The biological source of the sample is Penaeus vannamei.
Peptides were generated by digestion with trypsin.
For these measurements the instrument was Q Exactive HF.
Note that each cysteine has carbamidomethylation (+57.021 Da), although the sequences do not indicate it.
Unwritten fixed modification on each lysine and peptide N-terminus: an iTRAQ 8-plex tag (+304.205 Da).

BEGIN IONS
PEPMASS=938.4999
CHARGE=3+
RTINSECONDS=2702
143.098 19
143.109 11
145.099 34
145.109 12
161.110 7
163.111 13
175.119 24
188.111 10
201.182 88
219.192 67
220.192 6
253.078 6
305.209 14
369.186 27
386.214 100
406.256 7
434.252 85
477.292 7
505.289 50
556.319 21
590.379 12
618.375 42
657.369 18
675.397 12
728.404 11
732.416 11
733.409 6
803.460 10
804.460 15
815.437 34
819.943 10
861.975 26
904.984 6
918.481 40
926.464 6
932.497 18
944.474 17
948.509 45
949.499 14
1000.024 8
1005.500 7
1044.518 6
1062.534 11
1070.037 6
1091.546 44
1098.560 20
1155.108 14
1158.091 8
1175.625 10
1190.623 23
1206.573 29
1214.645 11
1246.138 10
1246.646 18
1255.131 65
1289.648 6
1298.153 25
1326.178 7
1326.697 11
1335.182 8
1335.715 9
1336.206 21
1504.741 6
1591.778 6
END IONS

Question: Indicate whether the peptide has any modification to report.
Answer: No, none to report.

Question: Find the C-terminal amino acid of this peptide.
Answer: Arginine, symbol R.

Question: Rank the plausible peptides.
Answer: {"EALGGADSGLKDFESATGIPNR": "confident"}

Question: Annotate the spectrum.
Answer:
* 175.119 = y1
* 369.186 = y3-17
* 386.214 = y3
* 406.256 = a1
* 434.252 = b1
* 477.292 = a2
* 505.289 = b2
* 556.319 = y5
* 590.379 = a3
* 618.375 = b3
* 657.369 = y6
* 675.397 = b4
* 728.404 = y7
* 732.416 = b5
* 803.460 = b6
* 804.460 = b11(2+)
* 815.437 = y8
* 819.943 = y12(2+)
* 861.975 = b12(2+)
* 904.984 = y14(2+)
* 918.481 = b7
* 926.464 = y9-18
* 932.497 = p-18(3+)
* 944.474 = y9
* 948.509 = y15(2+)
* 1000.024 = b14(2+)
* 1044.518 = b9-18
* 1062.534 = b9
* 1070.037 = y18(2+)
* 1091.546 = y10
* 1098.560 = y19(2+)
* 1155.108 = y20(2+)
* 1158.091 = b18(2+)
* 1175.625 = b10
* 1190.623 = y21(2+)
* 1206.573 = y11
* 1214.645 = b19(2+)

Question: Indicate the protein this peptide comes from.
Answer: Hemocyanin subunit L1 (A0A059TGC6), residues 568 to 589; number of other genes with the same peptide: 5.